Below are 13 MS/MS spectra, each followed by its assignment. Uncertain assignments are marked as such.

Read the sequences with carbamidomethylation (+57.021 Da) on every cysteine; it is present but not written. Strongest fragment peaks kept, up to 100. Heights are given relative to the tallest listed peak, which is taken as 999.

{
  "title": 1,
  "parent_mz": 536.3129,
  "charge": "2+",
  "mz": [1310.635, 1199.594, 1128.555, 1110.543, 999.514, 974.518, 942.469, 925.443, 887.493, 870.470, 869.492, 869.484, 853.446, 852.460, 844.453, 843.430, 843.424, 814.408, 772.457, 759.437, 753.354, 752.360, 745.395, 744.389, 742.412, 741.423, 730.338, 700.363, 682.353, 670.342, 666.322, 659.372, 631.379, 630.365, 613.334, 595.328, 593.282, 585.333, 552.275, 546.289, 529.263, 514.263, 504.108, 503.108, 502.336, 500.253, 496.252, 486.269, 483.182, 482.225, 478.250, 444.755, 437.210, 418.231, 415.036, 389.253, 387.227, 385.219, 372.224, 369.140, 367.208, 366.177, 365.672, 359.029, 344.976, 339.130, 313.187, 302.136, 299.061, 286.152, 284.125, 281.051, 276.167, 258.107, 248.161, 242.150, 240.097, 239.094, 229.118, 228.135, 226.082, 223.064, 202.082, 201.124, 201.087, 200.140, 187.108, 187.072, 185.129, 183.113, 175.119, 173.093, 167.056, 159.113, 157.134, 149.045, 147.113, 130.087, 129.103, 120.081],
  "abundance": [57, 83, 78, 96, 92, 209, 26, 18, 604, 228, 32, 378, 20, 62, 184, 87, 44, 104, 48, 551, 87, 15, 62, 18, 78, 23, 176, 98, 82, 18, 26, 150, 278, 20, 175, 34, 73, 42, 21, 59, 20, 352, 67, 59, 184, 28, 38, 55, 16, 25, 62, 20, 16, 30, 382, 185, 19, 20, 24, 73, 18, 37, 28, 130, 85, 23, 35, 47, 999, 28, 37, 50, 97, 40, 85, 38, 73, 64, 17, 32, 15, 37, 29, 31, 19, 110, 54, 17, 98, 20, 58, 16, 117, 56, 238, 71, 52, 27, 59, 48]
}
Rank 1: ALQQEILTR
P(correct): 0.99
Backbone bonds with an ion: 7 of 8; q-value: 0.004; Neutral mass: 1070.611 Da
Labelled peaks: y1 at 175.119; y2 at 276.167; y3 at 389.253; y4 at 502.336; y5 at 631.379; y6 at 759.437; y7 at 887.493; b2 at 185.129; b3 at 313.187; y3-NH3 at 372.224; y6-H2O at 741.423; y6-NH3 at 742.412; y7-H2O at 869.484; y7-NH3 at 870.470; b5-H2O at 552.275; a2 at 157.134

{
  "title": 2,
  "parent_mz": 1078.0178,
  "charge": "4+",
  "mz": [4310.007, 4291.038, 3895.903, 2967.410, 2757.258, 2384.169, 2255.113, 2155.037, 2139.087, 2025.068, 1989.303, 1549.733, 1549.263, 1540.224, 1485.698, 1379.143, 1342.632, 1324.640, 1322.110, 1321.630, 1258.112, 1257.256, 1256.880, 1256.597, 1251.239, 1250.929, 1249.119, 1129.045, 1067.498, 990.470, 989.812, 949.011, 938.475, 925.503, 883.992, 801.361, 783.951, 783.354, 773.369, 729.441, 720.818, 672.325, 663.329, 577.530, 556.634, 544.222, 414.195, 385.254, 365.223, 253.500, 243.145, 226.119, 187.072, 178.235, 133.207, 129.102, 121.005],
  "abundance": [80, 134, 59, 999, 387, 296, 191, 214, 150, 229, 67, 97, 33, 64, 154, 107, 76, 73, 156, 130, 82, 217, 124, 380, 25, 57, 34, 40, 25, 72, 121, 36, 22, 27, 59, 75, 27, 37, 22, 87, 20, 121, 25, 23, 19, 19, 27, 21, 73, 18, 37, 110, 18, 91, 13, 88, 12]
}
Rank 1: EGLNKPSTEEKEPLDEEEDDEEAESLLAQLPDSTRPLR
P(correct): 0.90
Backbone bonds with an ion: 13 of 37; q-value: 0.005; Protein match: Nipped-B protein (LOC113506996, A0A7E5WYT9); Location: 1788-1825; Neutral mass: 4308.042 Da
Labelled peaks: y3 at 385.254; y6 at 729.441; y6++ at 365.223; y14++ at 783.951; y16++ at 883.992; y18 at 2025.068; y20 at 2255.113; y21 at 2384.169; y23++ at 1321.630; y24 at 2757.258; y24++ at 1379.143; y26 at 2967.410; y26+++ at 989.812; y33+++ at 1256.597; y34 at 3895.903; b2 at 187.072; b4 at 414.195; b12 at 1342.632; y27-NH3++ at 1540.224; b9-H2O at 938.475; b10-H2O at 1067.498; b12-H2O at 1324.640; precursor++ at 2155.037; internal-NK at 243.145; internal-PSTEE at 544.222; internal-PSTEEK at 672.325

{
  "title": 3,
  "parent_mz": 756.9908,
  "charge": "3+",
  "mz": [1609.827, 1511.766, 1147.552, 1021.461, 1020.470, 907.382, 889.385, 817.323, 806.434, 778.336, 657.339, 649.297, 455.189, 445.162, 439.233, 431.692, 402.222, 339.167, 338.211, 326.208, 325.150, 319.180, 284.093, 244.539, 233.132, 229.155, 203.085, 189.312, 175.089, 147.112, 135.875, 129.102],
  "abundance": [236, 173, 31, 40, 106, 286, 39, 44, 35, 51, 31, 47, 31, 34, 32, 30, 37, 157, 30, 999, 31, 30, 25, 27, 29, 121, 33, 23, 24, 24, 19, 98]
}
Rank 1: not identified
Neutral mass: 2267.951 Da

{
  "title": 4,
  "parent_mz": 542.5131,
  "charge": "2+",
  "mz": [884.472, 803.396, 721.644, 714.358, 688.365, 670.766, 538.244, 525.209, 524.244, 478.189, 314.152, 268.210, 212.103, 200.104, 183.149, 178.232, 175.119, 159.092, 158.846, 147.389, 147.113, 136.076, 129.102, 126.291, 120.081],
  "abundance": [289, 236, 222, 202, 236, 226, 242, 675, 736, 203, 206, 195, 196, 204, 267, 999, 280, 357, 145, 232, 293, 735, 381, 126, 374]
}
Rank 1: no confident match
Neutral mass: 1083.012 Da

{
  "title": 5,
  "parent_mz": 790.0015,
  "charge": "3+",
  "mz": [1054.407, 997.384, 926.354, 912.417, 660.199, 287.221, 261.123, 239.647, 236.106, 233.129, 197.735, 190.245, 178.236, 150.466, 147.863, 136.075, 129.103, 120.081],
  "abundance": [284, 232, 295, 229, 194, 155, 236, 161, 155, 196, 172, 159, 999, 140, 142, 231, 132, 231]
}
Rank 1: IFNPEAYCDLCCKEFCNK
P(correct): 0.60
Lower-ranked matches: other (0.40)
Neutral mass: 2366.983 Da
Labelled peaks: y15++ at 997.384; b16++ at 1054.407; y1-H2O at 129.103; immonium F at 120.081; immonium Y at 136.075

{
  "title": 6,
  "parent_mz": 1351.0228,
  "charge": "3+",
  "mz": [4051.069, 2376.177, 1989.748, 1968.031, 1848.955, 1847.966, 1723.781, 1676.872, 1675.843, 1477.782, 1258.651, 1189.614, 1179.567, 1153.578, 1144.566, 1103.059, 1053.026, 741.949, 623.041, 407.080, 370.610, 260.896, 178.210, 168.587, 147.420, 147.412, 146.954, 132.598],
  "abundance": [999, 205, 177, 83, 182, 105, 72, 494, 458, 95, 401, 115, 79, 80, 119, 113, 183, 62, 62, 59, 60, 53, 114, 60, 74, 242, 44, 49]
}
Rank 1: (ac)-STTMRPTLQTVPESLPADHVTAPTPAPAATTAAAAPSQPR
P(correct): 0.60
Lower-ranked matches: other (0.40)
Neutral mass: 4050.047 Da
Labelled peaks: y16 at 1477.782; y20 at 1847.966; b11 at 1258.651; b19++ at 1053.026; b22 at 2376.177; b21-NH3++ at 1144.566; precursor at 4051.069; y20 isotope at 1848.955

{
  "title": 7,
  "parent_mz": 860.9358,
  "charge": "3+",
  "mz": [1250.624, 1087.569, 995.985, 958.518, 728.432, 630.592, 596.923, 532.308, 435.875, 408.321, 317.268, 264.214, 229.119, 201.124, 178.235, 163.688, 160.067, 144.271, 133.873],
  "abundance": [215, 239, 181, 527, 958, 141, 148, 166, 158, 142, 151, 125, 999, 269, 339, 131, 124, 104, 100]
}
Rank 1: no reliable match
Neutral mass: 2579.786 Da

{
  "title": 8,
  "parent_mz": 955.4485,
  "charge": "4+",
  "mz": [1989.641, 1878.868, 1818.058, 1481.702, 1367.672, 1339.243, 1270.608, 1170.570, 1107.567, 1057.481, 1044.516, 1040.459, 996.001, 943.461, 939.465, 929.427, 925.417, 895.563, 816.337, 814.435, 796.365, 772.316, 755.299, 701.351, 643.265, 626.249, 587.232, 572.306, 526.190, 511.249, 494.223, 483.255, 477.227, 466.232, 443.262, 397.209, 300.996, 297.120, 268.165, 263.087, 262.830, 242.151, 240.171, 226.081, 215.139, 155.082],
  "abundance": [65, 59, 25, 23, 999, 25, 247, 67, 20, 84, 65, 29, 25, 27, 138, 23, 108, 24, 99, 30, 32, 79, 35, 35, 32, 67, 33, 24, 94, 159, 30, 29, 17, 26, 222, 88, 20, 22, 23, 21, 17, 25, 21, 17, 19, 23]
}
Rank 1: ENANDVEPSEASDTQIQLPGLENPPETELEEPQAK
P(correct): 0.90
Backbone bonds with an ion: 13 of 34; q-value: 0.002; Protein match: Sister chromatid cohesion protein PDS5 homolog B-B isoform X1 (LOC113494169, A0A7E5VIK8); Location: 1158-1192; Neutral mass: 3817.765 Da
Labelled peaks: y4 at 443.262; y5 at 572.306; y6 at 701.351; y7 at 814.435; y8 at 943.461; y9 at 1044.516; y11 at 1270.608; y12 at 1367.672; y13 at 1481.702; y17++ at 939.465; y18++ at 996.001; b6 at 643.265; b7 at 772.316; y20-H2O++ at 1107.567; b2-H2O at 226.081; b3-H2O at 297.120; b5-H2O at 526.190; b6-NH3 at 626.249; b7-NH3 at 755.299; internal-PG at 155.082; internal-QI at 242.151; internal-LPG at 268.165; internal-PGLE at 397.209; internal-PGLEN at 511.249; internal-PSEASD at 587.232

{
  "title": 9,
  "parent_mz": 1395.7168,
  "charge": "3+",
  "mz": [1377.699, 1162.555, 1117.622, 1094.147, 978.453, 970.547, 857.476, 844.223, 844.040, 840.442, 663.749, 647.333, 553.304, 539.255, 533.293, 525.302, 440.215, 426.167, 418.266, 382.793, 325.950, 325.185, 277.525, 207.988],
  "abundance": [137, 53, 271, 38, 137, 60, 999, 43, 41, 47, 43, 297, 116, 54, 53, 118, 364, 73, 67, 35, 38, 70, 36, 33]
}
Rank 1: unassigned
Neutral mass: 4184.129 Da

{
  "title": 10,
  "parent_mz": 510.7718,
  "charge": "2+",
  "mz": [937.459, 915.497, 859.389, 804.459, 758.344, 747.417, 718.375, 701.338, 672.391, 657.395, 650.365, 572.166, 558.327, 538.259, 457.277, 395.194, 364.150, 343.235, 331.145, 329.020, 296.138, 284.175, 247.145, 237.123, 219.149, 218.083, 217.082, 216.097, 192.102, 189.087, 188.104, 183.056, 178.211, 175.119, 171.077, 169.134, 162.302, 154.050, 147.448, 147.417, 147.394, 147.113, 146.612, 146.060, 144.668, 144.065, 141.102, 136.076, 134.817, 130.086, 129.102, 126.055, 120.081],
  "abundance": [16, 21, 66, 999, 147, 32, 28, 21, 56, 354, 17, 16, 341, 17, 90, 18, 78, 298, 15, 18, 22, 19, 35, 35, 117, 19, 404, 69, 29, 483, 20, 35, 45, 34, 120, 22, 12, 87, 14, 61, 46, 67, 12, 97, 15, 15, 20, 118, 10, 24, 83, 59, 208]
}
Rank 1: unknown
Neutral mass: 1019.529 Da

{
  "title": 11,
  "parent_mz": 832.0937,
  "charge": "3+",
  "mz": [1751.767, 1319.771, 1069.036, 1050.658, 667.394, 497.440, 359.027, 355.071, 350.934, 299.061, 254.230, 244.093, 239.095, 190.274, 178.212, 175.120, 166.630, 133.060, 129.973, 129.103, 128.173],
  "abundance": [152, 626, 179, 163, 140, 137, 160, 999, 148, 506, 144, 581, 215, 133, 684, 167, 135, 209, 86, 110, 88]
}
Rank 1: no peptide assigned
Neutral mass: 2493.259 Da

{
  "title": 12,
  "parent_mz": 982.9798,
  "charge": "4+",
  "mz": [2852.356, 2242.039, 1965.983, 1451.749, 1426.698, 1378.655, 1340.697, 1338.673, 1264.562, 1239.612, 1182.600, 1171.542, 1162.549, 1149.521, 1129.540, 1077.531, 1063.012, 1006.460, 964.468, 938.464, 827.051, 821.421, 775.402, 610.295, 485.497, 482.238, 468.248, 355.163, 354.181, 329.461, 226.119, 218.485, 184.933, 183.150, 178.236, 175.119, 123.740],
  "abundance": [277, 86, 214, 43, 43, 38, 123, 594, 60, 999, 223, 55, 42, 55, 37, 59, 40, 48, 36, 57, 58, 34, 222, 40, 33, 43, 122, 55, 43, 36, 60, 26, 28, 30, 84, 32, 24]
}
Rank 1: LPEQPQQQQPGGQQQDHDTTVHIVGPFYSVQSAQR
P(correct): 0.90
Backbone bonds with an ion: 11 of 34; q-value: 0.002; Protein match: Insulin-like growth factor 2 mRNA-binding protein 1 isoform X1 (LOC113494044, A0A7E5VI30); Location: 477-511; Neutral mass: 3927.890 Da
Labelled peaks: y1 at 175.119; y7 at 775.402; y8 at 938.464; y10 at 1182.600; y11 at 1239.612; y12 at 1338.673; y13 at 1451.749; y26 at 2852.356; y26++ at 1426.698; b4 at 468.248; b7 at 821.421; b9 at 1077.531; b20 at 2242.039; y19-NH3++ at 1063.012; b21-NH3++ at 1162.549; a2 at 183.150; internal-QP at 226.119; internal-PEQ at 355.163; internal-QPQQ at 482.238; internal-PQQQQ at 610.295

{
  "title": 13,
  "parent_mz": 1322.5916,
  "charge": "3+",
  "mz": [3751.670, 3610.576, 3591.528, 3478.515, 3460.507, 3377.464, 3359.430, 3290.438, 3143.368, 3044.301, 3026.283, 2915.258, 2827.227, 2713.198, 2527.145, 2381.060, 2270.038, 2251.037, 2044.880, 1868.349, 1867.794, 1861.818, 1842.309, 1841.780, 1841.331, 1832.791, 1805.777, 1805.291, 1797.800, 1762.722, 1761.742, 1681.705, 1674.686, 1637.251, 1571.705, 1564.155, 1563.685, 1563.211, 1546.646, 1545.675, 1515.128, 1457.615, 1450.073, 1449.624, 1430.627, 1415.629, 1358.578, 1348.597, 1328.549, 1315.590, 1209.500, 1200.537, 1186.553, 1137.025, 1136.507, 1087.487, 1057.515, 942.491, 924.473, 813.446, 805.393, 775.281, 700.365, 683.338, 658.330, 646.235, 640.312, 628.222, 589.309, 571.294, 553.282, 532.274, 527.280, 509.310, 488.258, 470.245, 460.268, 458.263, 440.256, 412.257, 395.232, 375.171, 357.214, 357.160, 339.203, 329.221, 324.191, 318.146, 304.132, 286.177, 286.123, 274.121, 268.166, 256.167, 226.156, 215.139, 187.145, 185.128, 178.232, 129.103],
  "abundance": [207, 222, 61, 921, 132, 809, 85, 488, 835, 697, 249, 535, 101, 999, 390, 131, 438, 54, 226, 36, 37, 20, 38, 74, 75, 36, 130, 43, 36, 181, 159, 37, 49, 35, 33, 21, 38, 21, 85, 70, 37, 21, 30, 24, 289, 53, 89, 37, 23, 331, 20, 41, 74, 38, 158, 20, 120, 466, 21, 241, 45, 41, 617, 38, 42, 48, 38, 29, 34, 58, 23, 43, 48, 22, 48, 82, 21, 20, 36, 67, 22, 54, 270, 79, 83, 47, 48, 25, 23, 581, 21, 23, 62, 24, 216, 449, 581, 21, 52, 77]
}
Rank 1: TLAAMTSFVESDGEGAEPKPSVSEDDEEDELPARDEL
P(correct): 0.99
Backbone bonds with an ion: 24 of 36; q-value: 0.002; Protein match: Protein disulfide-isomerase (LOC113501048, A0A7E5WAY7); Location: 458-494; Neutral mass: 3964.753 Da
Labelled peaks: y4 at 532.274; y6 at 700.365; y7 at 813.446; y8 at 942.491; y9 at 1057.515; y10 at 1186.553; y11 at 1315.590; y12 at 1430.627; y13 at 1545.675; y14 at 1674.686; y15 at 1761.742; y18 at 2044.880; y20 at 2270.038; y23 at 2527.145; y25 at 2713.198; y27 at 2915.258; y28 at 3044.301; y29 at 3143.368; y30 at 3290.438; y31 at 3377.464; y32 at 3478.515; y33++ at 1805.291; y35 at 3751.670; b2 at 215.139; b3 at 286.177; b4 at 357.214; b5 at 488.258; b6 at 589.309; y6-NH3 at 683.338; y8-H2O at 924.473; y21-H2O at 2381.060; y25-NH3++ at 1348.597; y27-NH3++ at 1449.624; y28-H2O at 3026.283; y29-NH3++ at 1563.685; y31-H2O at 3359.430; y32-H2O at 3460.507; y33-H2O at 3591.528; y35-NH3++ at 1867.794; b3-H2O at 268.166; b4-H2O at 339.203; b5-H2O at 470.245; b6-H2O at 571.294; b7-H2O at 658.330; b8-H2O at 805.393; a2 at 187.145; a4 at 329.221; internal-LA at 185.128; internal-PK at 226.156; internal-LAA at 256.167; internal-AAM at 274.121; internal-AMT-H2O at 286.123; internal-AMT at 304.132; internal-AAMT at 375.171; internal-KPSV at 412.257; internal-PKPSV at 509.310; y33++ isotope at 1805.777

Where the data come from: The study's record names Spodoptera frugiperda and Trichoplusia ni. Protease for the digest: trypsin. Peaks come from MaxQuant's processed lists, in which most multiply charged fragments are given as 1+.